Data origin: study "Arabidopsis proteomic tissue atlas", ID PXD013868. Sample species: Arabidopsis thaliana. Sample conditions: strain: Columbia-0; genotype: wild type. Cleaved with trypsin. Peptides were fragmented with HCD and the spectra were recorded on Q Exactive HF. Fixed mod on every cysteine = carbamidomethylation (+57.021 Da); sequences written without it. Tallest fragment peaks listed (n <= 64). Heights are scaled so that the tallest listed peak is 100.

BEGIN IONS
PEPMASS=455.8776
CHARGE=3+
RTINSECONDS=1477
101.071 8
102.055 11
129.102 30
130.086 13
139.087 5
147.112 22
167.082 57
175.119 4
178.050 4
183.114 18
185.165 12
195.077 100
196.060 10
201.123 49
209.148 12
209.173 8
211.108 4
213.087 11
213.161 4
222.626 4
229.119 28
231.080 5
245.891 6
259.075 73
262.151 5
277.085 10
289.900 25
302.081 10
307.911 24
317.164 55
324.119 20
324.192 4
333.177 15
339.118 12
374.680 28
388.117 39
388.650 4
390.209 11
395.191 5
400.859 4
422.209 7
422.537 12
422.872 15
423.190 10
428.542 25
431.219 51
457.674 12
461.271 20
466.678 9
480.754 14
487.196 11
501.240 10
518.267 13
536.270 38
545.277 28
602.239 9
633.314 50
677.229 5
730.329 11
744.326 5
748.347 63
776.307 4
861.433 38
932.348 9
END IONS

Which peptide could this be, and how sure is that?
EM(+15.99)EVLDGDKGEK (high)

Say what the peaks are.
259.075 (b2-H2O), 748.347 (y7), 317.164 (y6++), 431.219 (y8++), 633.314 (y6), 201.123 (int EV-CO), 388.117 (b3-H2O), 536.270 (y10-H2O++), 861.433 (y8), 129.102 (y1-H2O), 374.680 (y7++), 229.119 (int EV), 545.277 (y10++), 147.112 (y1), 461.271 (y4), 333.177 (y3), 480.754 (y9++), 130.086 (y1-NH3), 185.165 (int VL-CO), 102.055 (a1), 213.087 (b2-CH4SO), 730.329 (y7-H2O), 277.085 (b2), 422.209 (y8-H2O++), 222.626 (y4-NH3++), 211.108 (int EV-H2O), 213.161 (int VL)

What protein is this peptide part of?
Protein BONZAI 2 (BON2, Q5S1W2), residues 515 to 526; number of other genes with the same peptide: 1.

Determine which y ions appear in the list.
y1, y3, y4, y6, y7, y8, y9 and y10.

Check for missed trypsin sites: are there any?
1 altogether: after K9.